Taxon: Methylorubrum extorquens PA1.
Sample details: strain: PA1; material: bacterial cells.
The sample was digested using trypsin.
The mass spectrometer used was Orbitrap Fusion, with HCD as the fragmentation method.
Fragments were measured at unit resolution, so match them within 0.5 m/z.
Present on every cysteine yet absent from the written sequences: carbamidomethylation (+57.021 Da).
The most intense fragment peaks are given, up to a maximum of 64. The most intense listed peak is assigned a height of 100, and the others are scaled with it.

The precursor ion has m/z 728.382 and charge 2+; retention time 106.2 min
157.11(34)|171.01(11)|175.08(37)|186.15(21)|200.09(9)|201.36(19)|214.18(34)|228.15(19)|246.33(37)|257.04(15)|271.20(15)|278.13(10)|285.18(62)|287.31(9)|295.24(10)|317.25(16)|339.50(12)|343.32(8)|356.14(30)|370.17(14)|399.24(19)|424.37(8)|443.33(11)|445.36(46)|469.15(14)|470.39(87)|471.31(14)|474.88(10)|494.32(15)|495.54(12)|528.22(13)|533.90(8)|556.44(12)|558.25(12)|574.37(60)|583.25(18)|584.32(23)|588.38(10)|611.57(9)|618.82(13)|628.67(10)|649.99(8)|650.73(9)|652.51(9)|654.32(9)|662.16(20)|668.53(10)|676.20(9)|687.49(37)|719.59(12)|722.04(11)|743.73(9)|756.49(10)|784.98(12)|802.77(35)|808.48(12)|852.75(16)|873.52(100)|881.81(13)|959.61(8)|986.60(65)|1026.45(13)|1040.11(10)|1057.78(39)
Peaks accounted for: y1-H2O = 157.11, y1 = 175.08, a2 = 186.15, b2 = 214.18, y2-H2O = 228.15, y2 = 246.33, b3 = 271.20, y3 = 317.25, b4 = 399.24, y4 = 445.36, b5 = 470.39, b5 M+1 = 471.31, y5 = 574.37, b6 = 583.25, b7 = 654.32, y6 = 687.49, p-H2O++ = 719.59, y8 = 873.52, y9 = 986.60, y10 = 1057.78
Best hit: [Carbamyl]-AVGQALADLEQAAR, probable, 90%
Elemental formula: C60H102N20O22
Explained intensity: 55%
Bond coverage: 12 of 13
Taxon: Methylorubrum extorquens
Measured neutral mass: 1454.749 Da